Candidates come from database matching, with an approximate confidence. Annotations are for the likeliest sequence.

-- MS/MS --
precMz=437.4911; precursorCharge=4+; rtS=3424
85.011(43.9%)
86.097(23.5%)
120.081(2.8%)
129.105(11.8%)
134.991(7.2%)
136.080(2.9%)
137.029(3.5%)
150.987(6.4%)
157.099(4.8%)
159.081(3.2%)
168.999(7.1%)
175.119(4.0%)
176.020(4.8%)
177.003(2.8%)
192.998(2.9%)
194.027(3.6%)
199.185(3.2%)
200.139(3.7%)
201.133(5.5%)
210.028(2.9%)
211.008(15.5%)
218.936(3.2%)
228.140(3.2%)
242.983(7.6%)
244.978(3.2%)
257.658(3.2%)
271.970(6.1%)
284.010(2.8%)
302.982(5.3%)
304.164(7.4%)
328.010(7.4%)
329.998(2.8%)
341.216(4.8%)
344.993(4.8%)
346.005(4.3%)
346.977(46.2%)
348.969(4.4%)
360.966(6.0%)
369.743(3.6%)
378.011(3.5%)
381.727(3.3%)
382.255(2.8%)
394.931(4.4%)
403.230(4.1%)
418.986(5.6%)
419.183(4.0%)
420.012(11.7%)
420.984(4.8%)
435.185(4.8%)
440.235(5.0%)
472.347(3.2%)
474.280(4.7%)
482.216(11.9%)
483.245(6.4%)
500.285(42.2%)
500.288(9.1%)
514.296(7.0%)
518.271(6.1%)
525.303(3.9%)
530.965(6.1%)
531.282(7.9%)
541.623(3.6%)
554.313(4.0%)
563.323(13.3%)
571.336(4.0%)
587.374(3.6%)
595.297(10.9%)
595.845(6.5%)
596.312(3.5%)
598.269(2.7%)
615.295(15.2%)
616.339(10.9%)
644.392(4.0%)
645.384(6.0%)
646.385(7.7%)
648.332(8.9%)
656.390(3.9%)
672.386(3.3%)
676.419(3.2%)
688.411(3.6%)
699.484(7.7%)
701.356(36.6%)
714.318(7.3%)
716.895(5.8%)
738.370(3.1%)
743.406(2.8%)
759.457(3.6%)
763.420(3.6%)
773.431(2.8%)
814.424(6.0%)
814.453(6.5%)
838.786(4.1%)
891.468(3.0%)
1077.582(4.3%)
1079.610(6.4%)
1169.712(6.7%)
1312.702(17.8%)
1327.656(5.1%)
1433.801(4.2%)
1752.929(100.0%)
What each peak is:
immonium L/I 86.097
a2 129.105
b2 157.099
y3 341.216
y7++ 381.727
y15+++ 530.965
y11++ 595.845
y13++ 716.895
b15-H2O++ 743.406
y8 891.468
y10 1077.582
Proposed sequence: GVSAEIISVEAGRHPPK (prob. 0.90)
Modifications: none
Elemental formula: C76H127N23O24
Monoisotopic mass: 1745.9424 Da
Cleavages seen: 7 of 16
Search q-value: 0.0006
Residues whose order the peaks leave open: G1-V2, S3-A4, E5-I6, S8-V9, A11-H14, P15-K17

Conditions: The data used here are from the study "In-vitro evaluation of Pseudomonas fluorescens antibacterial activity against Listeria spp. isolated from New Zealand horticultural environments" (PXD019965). The sample comes from Pseudomonas fluorescens. Experimental condition: material: cells; medium: BHI broth; time: 24 h growth; extract: whole-cell lysate, tryptic digest. Digested with trypsin. Spectrometer: TripleTOF 6600.